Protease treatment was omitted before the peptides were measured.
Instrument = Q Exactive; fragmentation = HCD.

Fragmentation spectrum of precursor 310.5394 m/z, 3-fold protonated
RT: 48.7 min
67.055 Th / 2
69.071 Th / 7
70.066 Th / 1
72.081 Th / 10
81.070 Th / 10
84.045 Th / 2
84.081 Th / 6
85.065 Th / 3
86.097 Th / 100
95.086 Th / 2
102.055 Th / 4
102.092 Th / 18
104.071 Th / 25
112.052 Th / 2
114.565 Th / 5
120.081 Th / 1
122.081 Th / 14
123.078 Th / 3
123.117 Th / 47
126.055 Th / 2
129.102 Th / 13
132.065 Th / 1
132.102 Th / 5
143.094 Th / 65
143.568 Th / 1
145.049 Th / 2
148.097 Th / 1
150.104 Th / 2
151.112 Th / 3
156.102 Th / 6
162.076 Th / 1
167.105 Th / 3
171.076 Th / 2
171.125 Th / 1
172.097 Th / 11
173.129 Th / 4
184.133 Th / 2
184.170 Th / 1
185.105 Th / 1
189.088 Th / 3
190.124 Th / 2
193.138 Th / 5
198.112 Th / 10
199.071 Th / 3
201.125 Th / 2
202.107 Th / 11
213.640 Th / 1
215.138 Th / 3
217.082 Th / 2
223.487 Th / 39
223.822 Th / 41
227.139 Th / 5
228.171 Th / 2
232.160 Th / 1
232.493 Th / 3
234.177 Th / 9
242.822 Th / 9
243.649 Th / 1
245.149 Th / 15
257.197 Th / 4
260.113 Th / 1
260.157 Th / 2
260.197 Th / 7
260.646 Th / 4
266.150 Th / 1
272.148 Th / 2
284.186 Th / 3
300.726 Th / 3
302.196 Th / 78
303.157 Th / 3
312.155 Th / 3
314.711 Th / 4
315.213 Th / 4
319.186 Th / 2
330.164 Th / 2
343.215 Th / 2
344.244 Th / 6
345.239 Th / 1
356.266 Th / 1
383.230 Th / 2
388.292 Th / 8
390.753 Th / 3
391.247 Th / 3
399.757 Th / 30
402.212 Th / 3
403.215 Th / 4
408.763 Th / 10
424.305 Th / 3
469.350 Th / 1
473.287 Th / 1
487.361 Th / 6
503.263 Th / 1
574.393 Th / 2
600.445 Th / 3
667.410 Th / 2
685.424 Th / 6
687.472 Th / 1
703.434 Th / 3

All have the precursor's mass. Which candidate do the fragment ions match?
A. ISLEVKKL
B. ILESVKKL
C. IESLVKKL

C, which is IESLVKKL.

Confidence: secure, 98%
Assigned peaks: immonium L/I at 86.10 | b_7++ at 399.76 | y_7++ at 408.76 | immonium V at 72.08 | y_3 at 388.29 | y_2 at 260.20 | immonium K-NH3 at 84.08 | y_4 at 487.36 | y_6++ at 344.24 | y_1 at 132.10 | immonium E at 102.06 | a_2 at 215.14 | b_3-H2O at 312.16 | y_5 at 600.45 | b_7-NH3++ at 391.25 | b_7-H2O++ at 390.75 | y_5++ at 300.73 | immonium E-H2O at 84.05 | b_3 at 330.16 | int VKK at 356.27 | y_4-H2O at 469.35 | y_6 at 687.47